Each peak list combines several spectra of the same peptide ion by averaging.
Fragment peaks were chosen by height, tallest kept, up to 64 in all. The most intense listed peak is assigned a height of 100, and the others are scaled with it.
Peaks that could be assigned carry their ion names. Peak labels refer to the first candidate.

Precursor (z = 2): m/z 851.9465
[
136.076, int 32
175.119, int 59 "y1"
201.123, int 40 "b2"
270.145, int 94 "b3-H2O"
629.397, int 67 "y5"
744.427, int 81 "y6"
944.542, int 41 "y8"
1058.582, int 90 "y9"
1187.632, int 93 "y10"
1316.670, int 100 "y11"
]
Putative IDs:
#1 VTSVEENTVDVEILR | confident, 99%
Molecular formula: C72H123N19O28
Matched intensity: 95%
Backbone bonds with an ion: 8 of 14
Protein: Desmocollin-2 (DSC2, Q02487)
Location: 361-375

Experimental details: Sample: Homo sapiens. Fragmented using HCD.